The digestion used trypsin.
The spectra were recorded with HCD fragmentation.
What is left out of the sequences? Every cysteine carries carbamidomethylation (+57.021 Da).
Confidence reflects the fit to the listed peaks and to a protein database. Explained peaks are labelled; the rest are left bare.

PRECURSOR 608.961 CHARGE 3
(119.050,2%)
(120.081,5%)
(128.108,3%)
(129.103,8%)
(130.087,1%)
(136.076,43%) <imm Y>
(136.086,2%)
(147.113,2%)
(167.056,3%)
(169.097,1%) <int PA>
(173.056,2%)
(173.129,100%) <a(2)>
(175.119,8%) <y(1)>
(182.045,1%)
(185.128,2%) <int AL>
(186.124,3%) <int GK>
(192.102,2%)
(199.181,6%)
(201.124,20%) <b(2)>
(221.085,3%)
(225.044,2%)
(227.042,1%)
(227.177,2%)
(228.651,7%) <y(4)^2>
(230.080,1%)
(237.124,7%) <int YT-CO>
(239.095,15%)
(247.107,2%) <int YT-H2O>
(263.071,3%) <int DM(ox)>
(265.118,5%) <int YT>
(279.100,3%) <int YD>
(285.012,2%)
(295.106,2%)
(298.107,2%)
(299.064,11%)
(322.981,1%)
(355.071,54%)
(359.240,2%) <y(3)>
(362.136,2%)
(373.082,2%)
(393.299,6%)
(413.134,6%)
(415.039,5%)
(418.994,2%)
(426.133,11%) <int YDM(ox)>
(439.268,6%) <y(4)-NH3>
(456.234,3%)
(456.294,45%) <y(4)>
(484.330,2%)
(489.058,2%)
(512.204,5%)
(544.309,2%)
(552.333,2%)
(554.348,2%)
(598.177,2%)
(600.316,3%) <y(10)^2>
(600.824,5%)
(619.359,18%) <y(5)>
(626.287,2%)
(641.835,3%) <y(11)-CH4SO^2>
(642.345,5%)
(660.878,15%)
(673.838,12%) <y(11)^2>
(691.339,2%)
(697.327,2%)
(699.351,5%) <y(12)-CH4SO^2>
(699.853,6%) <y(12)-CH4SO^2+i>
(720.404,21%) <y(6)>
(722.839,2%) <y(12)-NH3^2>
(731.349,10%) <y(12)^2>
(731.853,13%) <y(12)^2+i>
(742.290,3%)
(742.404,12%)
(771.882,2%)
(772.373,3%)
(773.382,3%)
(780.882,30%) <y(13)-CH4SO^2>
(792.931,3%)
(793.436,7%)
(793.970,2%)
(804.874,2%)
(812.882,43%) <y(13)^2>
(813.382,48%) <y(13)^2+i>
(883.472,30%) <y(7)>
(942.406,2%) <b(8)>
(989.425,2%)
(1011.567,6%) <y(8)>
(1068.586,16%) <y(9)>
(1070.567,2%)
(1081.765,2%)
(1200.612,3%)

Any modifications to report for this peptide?
Affirmative: oxidation on M5.

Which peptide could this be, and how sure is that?
SIYDM(ox)MGKYTYPALR (confidence 90%); else SIYDMM(ox)GKYTYPALR (confidence 5%)